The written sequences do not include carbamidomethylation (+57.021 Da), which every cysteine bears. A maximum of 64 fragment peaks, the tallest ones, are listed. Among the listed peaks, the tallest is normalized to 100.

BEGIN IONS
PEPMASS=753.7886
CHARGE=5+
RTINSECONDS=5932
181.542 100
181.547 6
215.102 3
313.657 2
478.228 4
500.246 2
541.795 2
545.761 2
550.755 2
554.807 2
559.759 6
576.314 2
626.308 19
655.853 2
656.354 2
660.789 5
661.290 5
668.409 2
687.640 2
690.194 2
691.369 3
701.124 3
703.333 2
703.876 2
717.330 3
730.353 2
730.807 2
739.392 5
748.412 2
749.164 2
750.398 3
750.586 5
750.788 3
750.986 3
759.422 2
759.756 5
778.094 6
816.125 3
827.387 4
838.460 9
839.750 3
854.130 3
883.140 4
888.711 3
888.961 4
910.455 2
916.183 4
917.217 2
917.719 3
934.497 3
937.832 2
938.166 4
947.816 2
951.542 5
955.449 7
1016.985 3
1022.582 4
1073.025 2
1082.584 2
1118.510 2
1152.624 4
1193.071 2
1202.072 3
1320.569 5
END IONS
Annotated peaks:
626.308,y5
313.657,y5²⁺
739.392,y6
838.460,y7
951.542,y8
1022.582,y9
576.314,y10²⁺
778.094,y21³⁺
854.130,y23³⁺
883.140,y24³⁺
215.102,b2
500.246,b4
827.387,b7
955.449,b8
478.228,b8²⁺
1118.510,b9
559.759,b9²⁺
1320.569,b11
660.789,b11²⁺
717.330,b12²⁺
1073.025,b19²⁺
550.755,b9-H2O²⁺
1193.071,b21-NH3²⁺
661.290,b11²⁺ isotope
Matches: {"VDERPTEQYSDIGGLDKQIQELVEAIVLPMNHK": "90%"}
Monoisotopic mass: 3763.9091 Da
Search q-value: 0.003
Protein's organism: Homo sapiens
Residues whose order the peaks leave open: V1-D2, E3-R4, P5-E7, G13-I19, Q20-V23, P29-K33

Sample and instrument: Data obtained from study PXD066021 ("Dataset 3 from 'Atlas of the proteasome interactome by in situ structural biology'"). This sample is of Homo sapiens origin. Sample conditions: strain: HCT116; material: cells; genotype: RPN11 biotin-TEV tagged knock-in; treatment: in situ SDA UV crosslinking. enzyme=trypsin. MS/MS acquired on Orbitrap Eclipse.